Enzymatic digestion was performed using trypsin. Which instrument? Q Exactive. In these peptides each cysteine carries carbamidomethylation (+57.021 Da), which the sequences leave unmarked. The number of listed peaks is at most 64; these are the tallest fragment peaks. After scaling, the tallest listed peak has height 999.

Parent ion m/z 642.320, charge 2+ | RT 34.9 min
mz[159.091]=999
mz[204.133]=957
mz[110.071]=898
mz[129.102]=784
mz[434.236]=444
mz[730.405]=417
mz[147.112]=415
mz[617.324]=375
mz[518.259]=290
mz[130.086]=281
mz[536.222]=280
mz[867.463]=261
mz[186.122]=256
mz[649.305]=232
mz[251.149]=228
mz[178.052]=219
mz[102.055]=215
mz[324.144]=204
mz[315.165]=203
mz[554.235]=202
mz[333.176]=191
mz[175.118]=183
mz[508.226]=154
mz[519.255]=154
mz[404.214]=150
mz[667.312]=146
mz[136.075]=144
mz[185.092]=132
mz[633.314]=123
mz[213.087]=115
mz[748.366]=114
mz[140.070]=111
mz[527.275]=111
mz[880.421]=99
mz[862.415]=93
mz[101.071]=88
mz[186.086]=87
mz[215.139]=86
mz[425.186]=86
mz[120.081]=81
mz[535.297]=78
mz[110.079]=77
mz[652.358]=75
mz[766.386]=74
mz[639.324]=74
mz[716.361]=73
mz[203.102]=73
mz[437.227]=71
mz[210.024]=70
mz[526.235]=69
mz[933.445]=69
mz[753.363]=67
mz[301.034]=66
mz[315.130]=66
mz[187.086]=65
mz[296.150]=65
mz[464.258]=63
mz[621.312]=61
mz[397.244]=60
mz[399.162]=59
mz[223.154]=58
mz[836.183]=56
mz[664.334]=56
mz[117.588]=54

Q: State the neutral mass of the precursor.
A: First m/z − 1.00728, then × 2: 1282.625 Da.

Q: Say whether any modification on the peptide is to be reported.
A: No modification to report.

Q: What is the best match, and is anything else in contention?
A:
#1 ETWHLVNAEGK 99%

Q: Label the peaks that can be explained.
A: 102.055 -> a1, 110.071 -> Imm-H, 129.102 -> y1-18, 130.086 -> y1-17, 147.112 -> y1, 159.091 -> Imm-W, 186.086 -> internal-NA, 186.122 -> y2-18, 203.102 -> a2, 204.133 -> y2, 213.087 -> b2-18, 223.154 -> internal-HL-28, 251.149 -> internal-HL, 296.150 -> internal-WH-28, 315.130 -> internal-NAE, 315.165 -> y3-18, 324.144 -> internal-WH, 333.176 -> y3, 399.162 -> b3-18, 404.214 -> y4, 434.236 -> y8(2+), 437.227 -> internal-WHL, 464.258 -> internal-HLVN, 518.259 -> y5, 526.235 -> a4, 527.275 -> y9(2+), 536.222 -> b4-18, 554.235 -> b4, 617.324 -> y6, 633.314 -> parent-18(2+), 639.324 -> a5, 649.305 -> b5-18, 667.312 -> b5, 730.405 -> y7, 748.366 -> b6-18, 766.386 -> b6, 862.415 -> b7-18, 867.463 -> y8, 880.421 -> b7, 933.445 -> b8-18

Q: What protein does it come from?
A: Large ribosomal subunit protein uL13 (rplM, A0A0K2GC42), residues 13 to 23.

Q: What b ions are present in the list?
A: b4, b5, b6 and b7.